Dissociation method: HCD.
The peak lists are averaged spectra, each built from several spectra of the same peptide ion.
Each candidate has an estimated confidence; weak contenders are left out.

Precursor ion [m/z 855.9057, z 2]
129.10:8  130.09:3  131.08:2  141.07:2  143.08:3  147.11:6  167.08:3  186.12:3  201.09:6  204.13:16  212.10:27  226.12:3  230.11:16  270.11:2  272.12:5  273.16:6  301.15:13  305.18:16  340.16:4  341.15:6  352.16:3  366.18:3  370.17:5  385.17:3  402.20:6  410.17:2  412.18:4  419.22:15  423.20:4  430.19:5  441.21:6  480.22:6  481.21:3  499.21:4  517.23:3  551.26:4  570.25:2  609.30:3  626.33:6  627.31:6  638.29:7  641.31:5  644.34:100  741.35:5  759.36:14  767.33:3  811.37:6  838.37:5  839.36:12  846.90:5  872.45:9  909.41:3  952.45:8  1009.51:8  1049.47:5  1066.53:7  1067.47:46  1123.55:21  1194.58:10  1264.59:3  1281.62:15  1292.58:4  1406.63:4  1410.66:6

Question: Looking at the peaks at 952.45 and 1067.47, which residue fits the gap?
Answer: A residue mass of 115.03, that of aspartate (D), matches the observed gap of 115.02.

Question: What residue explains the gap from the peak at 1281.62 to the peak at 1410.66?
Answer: The peaks are 129.04 apart, matching glutamate (E) with residue mass 129.04.

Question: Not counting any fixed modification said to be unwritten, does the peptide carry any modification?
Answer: None.

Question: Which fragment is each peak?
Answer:
| m/z | ion |
|---|---|
| 147.11 | y1 +K |
| 204.13 | y2 +G |
| 305.18 | y3 +T |
| 419.22 | y4 +N |
| 644.34 | y6 +PQ |
| 759.36 | y7 +D |
| 872.45 | y8 +L |
| 1009.51 | y9 +H |
| 1066.53 | y10 +G |
| 1123.55 | y11 +G |
| 1194.58 | y12 +A |
| 1281.62 | y13 +S |
| 641.31 | y13++ |
| 1410.66 | y14 +E |
| 741.35 | y15++ +A |
| 230.11 | b3 +ASA |
| 301.15 | b4 +A |
| 430.19 | b5 +E |
| 517.23 | b6 +S |
| 839.36 | b10 |
| 952.45 | b11 +L |
| 1067.47 | b12 +D |
| 1292.58 | b14 +PQ |
| 1406.63 | b15 +N |
| 129.10 | y1-H2O |
| 130.09 | y1-NH3 |
| 186.12 | y2-H2O |
| 402.20 | y4-NH3 |
| 626.33 | y6-H2O |
| 627.31 | y6-NH3 |
| 1264.59 | y13-NH3 |
| 141.07 | b2-H2O |
| 212.10 | b3-H2O |
| 412.18 | b5-H2O |
| 499.21 | b6-H2O |
| 570.25 | b7-H2O |
| 1049.47 | b12-H2O |
| 638.29 | b14-NH3++ |
| 131.08 | a2 |
| 273.16 | a4 |
| 811.37 | a10 |
| 846.90 | parent-H2O++ |
| 143.08 | AA internal |
| 201.09 | AE internal |
| 226.12 | PQ internal |
| 272.12 | AAE internal |
| 340.16 | PQN internal |
| 341.15 | DPQ internal |
| 366.18 | HLD internal |
| 423.20 | GHLD internal |
| 441.21 | PQNT internal |

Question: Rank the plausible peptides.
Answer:
1. ASAAESAGGHLDPQNTGK, 99%

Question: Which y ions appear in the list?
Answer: y1, y2, y3, y4, y6, y7, y8, y9, y10, y11, y12, y13, y14 and y15.

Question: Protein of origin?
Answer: Superoxide dismutase [Cu-Zn] (sodC, P0AGD1), residues 83 to 100.